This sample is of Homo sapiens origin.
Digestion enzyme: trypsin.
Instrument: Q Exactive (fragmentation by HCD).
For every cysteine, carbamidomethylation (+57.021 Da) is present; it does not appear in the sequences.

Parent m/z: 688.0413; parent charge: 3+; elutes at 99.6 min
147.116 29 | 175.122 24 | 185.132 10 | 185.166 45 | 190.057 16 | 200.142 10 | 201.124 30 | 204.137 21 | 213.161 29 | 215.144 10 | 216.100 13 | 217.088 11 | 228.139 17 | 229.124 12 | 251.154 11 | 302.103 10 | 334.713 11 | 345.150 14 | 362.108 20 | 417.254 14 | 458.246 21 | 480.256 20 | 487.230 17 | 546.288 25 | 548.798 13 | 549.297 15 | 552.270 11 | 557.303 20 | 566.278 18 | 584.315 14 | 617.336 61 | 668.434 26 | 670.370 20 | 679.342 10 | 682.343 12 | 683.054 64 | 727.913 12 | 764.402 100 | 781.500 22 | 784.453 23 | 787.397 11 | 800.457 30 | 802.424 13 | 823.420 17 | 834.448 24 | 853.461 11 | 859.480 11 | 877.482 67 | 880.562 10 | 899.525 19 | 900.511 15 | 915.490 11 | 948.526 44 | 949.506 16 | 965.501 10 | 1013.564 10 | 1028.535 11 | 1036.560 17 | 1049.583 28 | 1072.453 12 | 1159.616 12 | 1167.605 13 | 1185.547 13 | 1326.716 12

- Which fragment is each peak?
  y1 175.122; y3 417.254; y4 546.288; y5 617.336; y6 764.402; y7 877.482; y8 948.526; y9 1049.583; b2 213.161; b5 557.303; b6 670.370; y7-H2O 859.480; y10-H2O 1159.616; b11-H2O 1167.605; a2 185.166; prec-NH3(3+) 682.343

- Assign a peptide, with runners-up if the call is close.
  VLSEQLSQQTALFAEIER (secure)

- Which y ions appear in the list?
  y1, y3, y4, y5, y6, y7, y8 and y9.

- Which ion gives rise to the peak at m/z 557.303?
  Ion: b5. m/z: 557.303. Corresponds to the first 5 residues (VLSEQ), charge 1+.

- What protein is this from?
  Microtubule-actin cross-linking factor 1, isoforms 1/2/3/4/5 (MACF1, Q9UPN3), residues 1311 to 1328.

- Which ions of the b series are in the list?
  b2, b5 and b6.